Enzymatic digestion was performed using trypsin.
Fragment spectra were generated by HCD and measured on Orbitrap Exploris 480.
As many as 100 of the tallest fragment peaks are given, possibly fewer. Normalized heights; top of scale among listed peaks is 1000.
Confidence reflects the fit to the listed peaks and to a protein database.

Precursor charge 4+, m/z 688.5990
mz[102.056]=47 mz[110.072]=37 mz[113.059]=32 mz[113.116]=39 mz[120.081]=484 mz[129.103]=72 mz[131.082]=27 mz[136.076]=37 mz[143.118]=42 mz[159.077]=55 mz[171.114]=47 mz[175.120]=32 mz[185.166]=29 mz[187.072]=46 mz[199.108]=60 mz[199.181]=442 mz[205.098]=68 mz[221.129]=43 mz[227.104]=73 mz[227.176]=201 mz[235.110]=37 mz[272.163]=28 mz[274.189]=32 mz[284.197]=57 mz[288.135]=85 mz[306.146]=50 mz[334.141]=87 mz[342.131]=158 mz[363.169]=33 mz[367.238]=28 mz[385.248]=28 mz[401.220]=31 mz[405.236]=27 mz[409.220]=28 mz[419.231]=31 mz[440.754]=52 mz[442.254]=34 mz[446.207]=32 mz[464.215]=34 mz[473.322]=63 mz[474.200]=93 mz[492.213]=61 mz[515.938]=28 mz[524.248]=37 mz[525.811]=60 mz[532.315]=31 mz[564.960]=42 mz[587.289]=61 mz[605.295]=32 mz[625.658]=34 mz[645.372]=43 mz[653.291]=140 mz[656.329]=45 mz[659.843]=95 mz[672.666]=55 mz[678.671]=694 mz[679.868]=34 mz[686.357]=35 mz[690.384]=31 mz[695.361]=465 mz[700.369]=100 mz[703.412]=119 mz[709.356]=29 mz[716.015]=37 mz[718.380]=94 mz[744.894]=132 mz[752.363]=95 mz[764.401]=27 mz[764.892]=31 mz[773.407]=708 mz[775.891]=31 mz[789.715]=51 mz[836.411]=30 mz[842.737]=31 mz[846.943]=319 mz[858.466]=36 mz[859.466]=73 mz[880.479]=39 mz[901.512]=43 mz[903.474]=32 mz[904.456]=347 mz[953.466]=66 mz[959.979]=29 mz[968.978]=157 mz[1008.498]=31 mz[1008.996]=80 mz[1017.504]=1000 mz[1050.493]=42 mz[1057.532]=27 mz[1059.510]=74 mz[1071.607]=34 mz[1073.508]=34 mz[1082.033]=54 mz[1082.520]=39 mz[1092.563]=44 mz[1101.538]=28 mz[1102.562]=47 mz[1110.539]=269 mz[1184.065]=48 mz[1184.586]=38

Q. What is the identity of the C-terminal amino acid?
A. Lysine, i.e. K.

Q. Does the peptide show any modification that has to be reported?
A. No, none to report.

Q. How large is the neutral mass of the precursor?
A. In daltons, 2750.367, from (m/z − 1.00728) × 4.

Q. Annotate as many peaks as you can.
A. 473.322: y4; 703.412: y6; 659.843: y11^2; 695.361: y12^2; 744.894: y13^2; 773.407: y14^2; 515.938: y14^3; 846.943: y15^2; 564.960: y15^3; 904.456: y16^2; 968.978: y17^2; 1017.504: y18^2; 678.671: y18^3; 1082.033: y19^2; 1110.539: y20^2; 1184.065: y21^2; 789.715: y21^3; 227.176: b2; 284.197: b3; 385.248: b4; 532.315: b5; 718.380: b7; 1059.510: b10; 129.103: y1-18; 686.357: y12-18^2; 764.401: y14-18^2; 764.892: y14-17^2; 959.979: y17-18^2; 1008.498: y18-18^2; 1008.996: y18-17^2; 1073.508: y19-17^2; 1101.538: y20-18^2; 367.238: b4-18; 700.369: b7-18; 199.181: a2; 690.384: a7; 131.082: internal-GT-28; 143.118: internal-LG-28; 159.077: internal-GT; 171.114: internal-LG; 187.072: internal-GE; 199.108: internal-EP-28; 205.098: internal-FG; 227.104: internal-EP; 272.163: internal-LGT; 288.135: internal-GTF-18; 306.146: internal-GTF; 334.141: internal-FGE; 342.131: internal-PED; 363.169: internal-GTFG; 419.231: internal-LGTF; 102.056: immonium E; 120.081: immonium F

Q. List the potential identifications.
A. {"ILGTFGEPEDFGVATRNEDTELRGK": 0.99}

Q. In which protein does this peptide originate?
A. Amino acid ABC transporter, periplasmic amino acid-binding protein (DVU_0386, Q72F29, Nitratidesulfovibrio vulgaris), residues 200 to 224.

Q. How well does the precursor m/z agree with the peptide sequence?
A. Theory gives m/z 688.5951; the error is then +5.7 ppm.

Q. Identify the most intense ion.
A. The peak at m/z 1017.504 comes from y18^2, that is, the last 18 residues (PEDFGVATRNEDTELRGK), charge 2+.